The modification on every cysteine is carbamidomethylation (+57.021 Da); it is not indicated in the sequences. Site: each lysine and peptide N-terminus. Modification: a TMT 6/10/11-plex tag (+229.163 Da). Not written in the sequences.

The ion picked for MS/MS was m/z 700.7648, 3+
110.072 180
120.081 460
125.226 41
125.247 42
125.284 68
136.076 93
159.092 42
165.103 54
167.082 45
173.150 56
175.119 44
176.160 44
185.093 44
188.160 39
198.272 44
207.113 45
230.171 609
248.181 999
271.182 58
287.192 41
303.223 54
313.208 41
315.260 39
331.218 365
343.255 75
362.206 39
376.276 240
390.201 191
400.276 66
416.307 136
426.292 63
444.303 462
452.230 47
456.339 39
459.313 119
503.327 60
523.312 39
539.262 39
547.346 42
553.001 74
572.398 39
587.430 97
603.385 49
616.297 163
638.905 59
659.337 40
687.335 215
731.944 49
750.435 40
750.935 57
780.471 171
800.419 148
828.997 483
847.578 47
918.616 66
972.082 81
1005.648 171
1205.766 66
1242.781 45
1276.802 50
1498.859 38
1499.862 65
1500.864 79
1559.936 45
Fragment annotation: intact tag (230.171); y(11)++ (828.997); b(2) (444.303); b(1) (331.218); y(1) (376.276); y(10)++ (780.471); y(5) (1005.648); a(2) (416.307); y(11)+++ (553.001); y(7) (1205.766); y(4) (918.616); b(2)-H2O (426.292); y(5)++ (503.327); y(8)++ (638.905); a(1) (303.223); y(8) (1276.802); y(9)++ (731.944); y(7)++ (603.385); y(3) (847.578); internal PPWA (452.230); y(10) (1559.936); imm. W (159.092); internal PPWAS (539.262)
Proposed peptides:
1. TIPPWASISANKK [near certain]
PTMs: only the fixed ones
Formula: C89[13C]12H165N20[15N]3O24
Calculated monoisotopic mass: 2099.2711 Da
Error: +0.7 ppm
Share of listed intensity explained: 45%
Backbone bonds with an ion: 10 of 12
Protein match: Heterochromatin protein 1-binding protein 3 (HP1BP3, A0A8C5CU76)
Species: Gadus morhua

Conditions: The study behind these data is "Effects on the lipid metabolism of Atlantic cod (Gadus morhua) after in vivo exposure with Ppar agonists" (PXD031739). Sample source (organism): Gadus morhua. Conditions of this sample: material: liver. Protein digestion was performed with trypsin. Instrument: Q Exactive; fragmentation: HCD.